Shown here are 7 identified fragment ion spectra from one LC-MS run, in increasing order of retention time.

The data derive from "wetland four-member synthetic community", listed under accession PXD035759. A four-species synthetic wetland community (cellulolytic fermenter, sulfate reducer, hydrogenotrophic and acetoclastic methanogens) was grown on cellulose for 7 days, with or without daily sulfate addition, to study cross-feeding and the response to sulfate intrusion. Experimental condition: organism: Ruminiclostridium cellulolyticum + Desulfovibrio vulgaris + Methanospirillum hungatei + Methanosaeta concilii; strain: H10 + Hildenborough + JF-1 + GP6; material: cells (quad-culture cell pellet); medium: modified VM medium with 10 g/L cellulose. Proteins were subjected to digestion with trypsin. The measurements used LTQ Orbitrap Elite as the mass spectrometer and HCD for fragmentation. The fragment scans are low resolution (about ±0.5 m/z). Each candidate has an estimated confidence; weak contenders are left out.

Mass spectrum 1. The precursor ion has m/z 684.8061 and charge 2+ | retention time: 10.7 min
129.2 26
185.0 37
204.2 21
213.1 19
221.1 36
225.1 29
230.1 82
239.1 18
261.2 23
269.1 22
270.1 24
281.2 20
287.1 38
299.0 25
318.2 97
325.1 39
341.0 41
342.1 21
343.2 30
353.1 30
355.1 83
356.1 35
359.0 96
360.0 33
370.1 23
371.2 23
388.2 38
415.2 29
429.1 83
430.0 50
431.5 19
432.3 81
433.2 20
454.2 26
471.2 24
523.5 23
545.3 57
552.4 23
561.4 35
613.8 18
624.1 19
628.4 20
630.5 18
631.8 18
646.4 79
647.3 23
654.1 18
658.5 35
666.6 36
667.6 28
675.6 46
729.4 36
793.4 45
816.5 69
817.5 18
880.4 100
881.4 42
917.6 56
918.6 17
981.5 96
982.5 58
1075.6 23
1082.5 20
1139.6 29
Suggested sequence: DNGTTSM[Oxidation]TLNGGGK
Certainty: 99%
Precursor mass error: -0.8 ppm | Share of listed intensity explained: 48% | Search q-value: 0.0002 | Observed mass: 1367.598 Da
Annotated peaks:
| m/z | ion |
|---|---|
| 129.2 | y1-H2O+ |
| 204.2 | y2+ |
| 213.1 | b2-NH3+ |
| 230.1 | b2+ |
| 261.2 | y3+ |
| 269.1 | b3-H2O+ |
| 270.1 | b3-NH3+ |
| 287.1 | b3+ |
| 318.2 | y4+ |
| 370.1 | b4-H2O+ |
| 388.2 | b4+ |
| 415.2 | y5-NH3+ |
| 432.3 | y5+ |
| 433.2 | y5+ isotope |
| 471.2 | b5-H2O+ |
| 545.3 | y6+ |
| 628.4 | y7-H2O+ |
| 646.4 | y7+ |
| 647.3 | y7+ isotope |
| 675.6 | precursor-H2O++ |
| 793.4 | y8+ |
| 880.4 | y9+ |
| 881.4 | y9+ isotope |
| 981.5 | y10+ |
| 982.5 | y10+ isotope |
| 1082.5 | y11+ |
| 1139.6 | y12+ |

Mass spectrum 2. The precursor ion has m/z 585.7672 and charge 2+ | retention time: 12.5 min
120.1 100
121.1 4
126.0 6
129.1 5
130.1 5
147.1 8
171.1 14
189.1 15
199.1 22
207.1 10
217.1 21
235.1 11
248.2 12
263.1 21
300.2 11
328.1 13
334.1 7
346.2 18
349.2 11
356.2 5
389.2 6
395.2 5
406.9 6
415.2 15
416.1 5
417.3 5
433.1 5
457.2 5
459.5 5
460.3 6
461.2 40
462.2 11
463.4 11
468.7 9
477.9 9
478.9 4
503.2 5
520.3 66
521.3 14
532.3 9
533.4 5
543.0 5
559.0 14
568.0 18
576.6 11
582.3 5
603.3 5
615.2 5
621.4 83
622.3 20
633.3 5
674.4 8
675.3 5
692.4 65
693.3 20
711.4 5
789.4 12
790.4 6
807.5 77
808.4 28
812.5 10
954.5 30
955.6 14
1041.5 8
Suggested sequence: ESFDATGNTTK
Certainty: 99%
Precursor mass error: -0.2 ppm | Share of listed intensity explained: 72% | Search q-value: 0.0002 | Observed mass: 1169.520 Da
Annotated peaks:
| m/z | ion |
|---|---|
| 120.1 | immonium F |
| 129.1 | y1-H2O+ |
| 147.1 | y1+ |
| 189.1 | a2+ |
| 199.1 | b2-H2O+ |
| 217.1 | b2+ |
| 248.2 | y2+ |
| 346.2 | b3-H2O+ |
| 349.2 | y3+ |
| 395.2 | y8-H2O++ |
| 461.2 | b4-H2O+ |
| 462.2 | b4-H2O+ isotope |
| 477.9 | y9++ |
| 503.2 | y5-NH3+ |
| 520.3 | y5+ |
| 532.3 | b5-H2O+ |
| 603.3 | y6-H2O+ |
| 621.4 | y6+ |
| 622.3 | y6+ isotope |
| 633.3 | b6-H2O+ |
| 674.4 | y7-H2O+ |
| 692.4 | y7+ |
| 693.3 | y7+ isotope |
| 789.4 | y8-H2O+ |
| 807.5 | y8+ |
| 808.4 | y8+ isotope |
| 954.5 | y9+ |
| 955.6 | y9+ isotope |
| 1041.5 | y10+ |

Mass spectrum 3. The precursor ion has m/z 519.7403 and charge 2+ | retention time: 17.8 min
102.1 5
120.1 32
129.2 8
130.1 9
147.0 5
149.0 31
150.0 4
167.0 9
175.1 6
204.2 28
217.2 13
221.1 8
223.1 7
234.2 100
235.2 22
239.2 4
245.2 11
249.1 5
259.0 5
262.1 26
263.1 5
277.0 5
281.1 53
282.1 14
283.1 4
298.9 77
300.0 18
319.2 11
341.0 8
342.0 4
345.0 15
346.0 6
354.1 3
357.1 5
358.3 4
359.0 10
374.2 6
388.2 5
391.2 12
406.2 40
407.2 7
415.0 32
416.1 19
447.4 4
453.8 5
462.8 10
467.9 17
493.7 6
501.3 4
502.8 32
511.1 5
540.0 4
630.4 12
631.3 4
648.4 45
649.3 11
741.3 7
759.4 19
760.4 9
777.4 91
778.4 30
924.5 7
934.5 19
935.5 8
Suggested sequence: NFEEISDGK
Certainty: 99%
Precursor mass error: -0.5 ppm | Share of listed intensity explained: 50% | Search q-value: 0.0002 | Observed mass: 1037.466 Da
Annotated peaks:
| m/z | ion |
|---|---|
| 120.1 | immonium F |
| 129.2 | y1-H2O+ |
| 130.1 | y1-NH3+ |
| 147.0 | y1+ |
| 204.2 | y2+ |
| 234.2 | a2+ |
| 245.2 | b2-NH3+ |
| 262.1 | b2+ |
| 319.2 | y3+ |
| 374.2 | b3-NH3+ |
| 388.2 | y4-H2O+ |
| 391.2 | b3+ |
| 406.2 | y4+ |
| 407.2 | y4+ isotope |
| 462.8 | y8++ |
| 501.3 | y5-H2O+ |
| 630.4 | y6-H2O+ |
| 648.4 | y6+ |
| 649.3 | y6+ isotope |
| 759.4 | y7-H2O+ |
| 777.4 | y7+ |
| 778.4 | y7+ isotope |
| 924.5 | y8+ |

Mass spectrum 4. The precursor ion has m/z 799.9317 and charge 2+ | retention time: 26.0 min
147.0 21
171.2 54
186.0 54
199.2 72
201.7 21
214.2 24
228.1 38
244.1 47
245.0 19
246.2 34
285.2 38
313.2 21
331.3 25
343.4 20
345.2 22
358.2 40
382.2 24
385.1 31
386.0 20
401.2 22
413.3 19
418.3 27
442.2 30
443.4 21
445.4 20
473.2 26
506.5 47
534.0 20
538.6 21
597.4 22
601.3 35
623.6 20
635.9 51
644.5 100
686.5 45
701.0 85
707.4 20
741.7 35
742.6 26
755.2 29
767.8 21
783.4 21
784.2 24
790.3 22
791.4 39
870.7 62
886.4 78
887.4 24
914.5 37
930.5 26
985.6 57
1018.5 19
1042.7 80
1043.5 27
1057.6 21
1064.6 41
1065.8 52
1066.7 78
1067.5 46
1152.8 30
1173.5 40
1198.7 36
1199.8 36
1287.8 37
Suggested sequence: VVLNMGVGEVKDNPK
Certainty: 99%
Precursor mass error: -0.6 ppm | Share of listed intensity explained: 37% | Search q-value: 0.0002 | Observed mass: 1597.849 Da
Annotated peaks:
| m/z | ion |
|---|---|
| 147.0 | y1+ |
| 171.2 | a2+ |
| 199.2 | b2+ |
| 244.1 | y2+ |
| 358.2 | y3+ |
| 473.2 | y4+ |
| 597.4 | b6-NH3+ |
| 601.3 | y5+ |
| 644.5 | y12++ |
| 701.0 | y13++ |
| 886.4 | y8+ |
| 887.4 | y8+ isotope |
| 985.6 | y9+ |
| 1042.7 | y10+ |
| 1043.5 | y10+ isotope |
| 1173.5 | y11+ |
| 1287.8 | y12+ |

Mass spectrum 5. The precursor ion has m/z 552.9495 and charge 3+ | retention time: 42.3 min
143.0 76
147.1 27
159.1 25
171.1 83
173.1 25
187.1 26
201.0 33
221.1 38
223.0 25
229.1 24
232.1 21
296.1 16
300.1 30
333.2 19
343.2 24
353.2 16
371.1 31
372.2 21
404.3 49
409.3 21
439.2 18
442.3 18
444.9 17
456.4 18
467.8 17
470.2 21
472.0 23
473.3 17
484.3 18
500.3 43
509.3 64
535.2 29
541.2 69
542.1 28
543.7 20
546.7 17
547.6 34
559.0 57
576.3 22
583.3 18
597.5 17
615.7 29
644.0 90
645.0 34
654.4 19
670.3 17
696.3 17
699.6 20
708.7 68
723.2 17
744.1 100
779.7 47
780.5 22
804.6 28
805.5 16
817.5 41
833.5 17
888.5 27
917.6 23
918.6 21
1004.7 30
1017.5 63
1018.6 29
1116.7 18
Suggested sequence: VAAEGLVEAYIHGDGR
Certainty: 99%
Precursor mass error: -0.0 ppm | Share of listed intensity explained: 53% | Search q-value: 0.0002 | Observed mass: 1655.827 Da
Annotated peaks:
| m/z | ion |
|---|---|
| 143.0 | a2+ |
| 171.1 | b2+ |
| 232.1 | y2+ |
| 343.2 | a4+ |
| 353.2 | b4-H2O+ |
| 371.1 | b4+ |
| 404.3 | y4+ |
| 409.3 | y7++ |
| 444.9 | y8++ |
| 509.3 | y9++ |
| 541.2 | y5+ or b6+ |
| 559.0 | b11++ or y10++ |
| 615.7 | y11++ |
| 644.0 | y12++ |
| 654.4 | y6+ |
| 708.7 | y13++ |
| 744.1 | y14++ |
| 779.7 | y15++ |
| 817.5 | y7+ |
| 888.5 | y8+ |
| 1017.5 | y9+ |
| 1018.6 | y9+ isotope |
| 1116.7 | b11+ or y10+ |

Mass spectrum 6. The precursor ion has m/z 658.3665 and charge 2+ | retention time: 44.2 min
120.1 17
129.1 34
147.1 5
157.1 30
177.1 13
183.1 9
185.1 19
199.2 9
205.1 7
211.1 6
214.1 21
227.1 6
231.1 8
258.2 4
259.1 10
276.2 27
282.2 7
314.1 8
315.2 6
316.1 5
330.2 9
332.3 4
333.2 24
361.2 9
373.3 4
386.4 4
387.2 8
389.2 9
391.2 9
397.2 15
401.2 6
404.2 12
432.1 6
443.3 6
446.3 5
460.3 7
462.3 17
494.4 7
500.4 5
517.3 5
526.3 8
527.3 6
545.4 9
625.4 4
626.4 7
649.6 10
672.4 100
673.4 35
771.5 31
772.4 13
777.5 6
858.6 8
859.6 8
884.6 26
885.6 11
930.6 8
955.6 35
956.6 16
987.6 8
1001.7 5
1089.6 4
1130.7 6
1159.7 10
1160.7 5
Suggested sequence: GVGFALVPIADEK
Certainty: 99%
Precursor mass error: +0.1 ppm | Share of listed intensity explained: 68% | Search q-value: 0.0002 | Observed mass: 1314.718 Da
Annotated peaks:
| m/z | ion |
|---|---|
| 120.1 | immonium F |
| 129.1 | a2+ |
| 147.1 | y1+ |
| 157.1 | b2+ |
| 214.1 | b3+ |
| 258.2 | y2-H2O+ |
| 259.1 | y2-NH3+ |
| 276.2 | y2+ |
| 333.2 | a4+ |
| 361.2 | b4+ |
| 373.3 | y3-H2O+ |
| 386.4 | y7++ |
| 391.2 | y3+ |
| 404.2 | a5+ |
| 432.1 | b5+ |
| 462.3 | y4+ |
| 517.3 | a6+ |
| 545.4 | b6+ |
| 626.4 | b7-H2O+ |
| 649.6 | precursor-H2O++ |
| 672.4 | y6+ |
| 673.4 | y6+ isotope |
| 771.5 | y7+ |
| 772.4 | y7+ isotope |
| 884.6 | y8+ |
| 885.6 | y8+ isotope |
| 955.6 | y9+ |
| 956.6 | y9+ isotope |
| 1159.7 | y11+ |
| 1160.7 | y11+ isotope |

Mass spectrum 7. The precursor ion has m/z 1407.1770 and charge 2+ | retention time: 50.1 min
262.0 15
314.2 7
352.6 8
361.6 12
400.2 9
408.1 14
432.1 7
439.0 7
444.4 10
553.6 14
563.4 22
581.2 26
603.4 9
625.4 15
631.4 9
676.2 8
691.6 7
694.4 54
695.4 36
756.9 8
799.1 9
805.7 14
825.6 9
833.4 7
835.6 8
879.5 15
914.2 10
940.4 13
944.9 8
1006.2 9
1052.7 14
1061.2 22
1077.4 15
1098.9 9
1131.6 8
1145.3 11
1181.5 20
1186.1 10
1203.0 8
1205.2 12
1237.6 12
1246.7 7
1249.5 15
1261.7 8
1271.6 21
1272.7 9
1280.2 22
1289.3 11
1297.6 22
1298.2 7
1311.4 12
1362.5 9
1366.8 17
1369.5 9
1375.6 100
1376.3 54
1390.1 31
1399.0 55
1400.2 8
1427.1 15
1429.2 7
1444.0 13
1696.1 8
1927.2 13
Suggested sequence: AISATHIGPYETM[Oxidation]QPVYEAIESYAR
Certainty: 90%
Precursor mass error: +0.6 ppm | Share of listed intensity explained: 24% | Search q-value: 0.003 | Observed mass: 2812.339 Da
Annotated peaks:
| m/z | ion |
|---|---|
| 444.4 | b5+ |
| 563.4 | b6-H2O+ |
| 581.2 | b6+ |
| 625.4 | y5+ |
| 676.2 | b7-H2O+ |
| 694.4 | b7+ |
| 1203.0 | b22++ |
| 1271.6 | y22++ |
| 1297.6 | y11+ |
| 1399.0 | precursor-NH3++ |